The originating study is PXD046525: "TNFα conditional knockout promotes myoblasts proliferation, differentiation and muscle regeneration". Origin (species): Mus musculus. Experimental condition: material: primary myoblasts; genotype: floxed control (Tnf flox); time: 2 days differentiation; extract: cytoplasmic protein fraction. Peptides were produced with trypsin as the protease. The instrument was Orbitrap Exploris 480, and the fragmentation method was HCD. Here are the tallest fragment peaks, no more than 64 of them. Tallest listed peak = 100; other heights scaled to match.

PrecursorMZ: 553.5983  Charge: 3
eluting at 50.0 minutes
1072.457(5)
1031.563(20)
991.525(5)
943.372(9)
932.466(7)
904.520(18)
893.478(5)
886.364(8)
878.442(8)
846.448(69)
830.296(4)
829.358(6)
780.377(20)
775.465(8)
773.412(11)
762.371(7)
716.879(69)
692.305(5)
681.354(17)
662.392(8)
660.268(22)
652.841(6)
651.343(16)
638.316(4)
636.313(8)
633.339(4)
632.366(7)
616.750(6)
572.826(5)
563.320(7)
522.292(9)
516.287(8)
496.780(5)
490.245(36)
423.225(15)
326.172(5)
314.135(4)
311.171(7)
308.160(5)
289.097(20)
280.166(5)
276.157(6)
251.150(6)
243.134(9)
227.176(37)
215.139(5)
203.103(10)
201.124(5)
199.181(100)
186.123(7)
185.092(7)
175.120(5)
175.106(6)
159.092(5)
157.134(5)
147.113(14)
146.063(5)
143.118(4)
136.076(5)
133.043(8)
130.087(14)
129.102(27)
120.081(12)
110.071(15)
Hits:
1. LLISC[Carbamidomethyl]WGHSDPSMR (99%)
Mods: carbamidomethylation on C5 | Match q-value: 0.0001 | From protein: 5'-3' exonuclease PLD3 (Pld3, O35405) | Location: 360-373 | Taxon: Mus musculus | Residues whose order the peaks leave open: S9-D10, P11-M13
Peak identities: y1+ at 175.120; y4+ at 490.245; y6+ at 692.305; y7+ at 829.358; y9+ at 1072.457; y10++ at 616.750; y11++ at 660.268; b2+ at 227.176; b6+ at 773.412; a2+ at 199.181; imm H at 110.071; imm C(cam) at 133.043; imm W at 159.092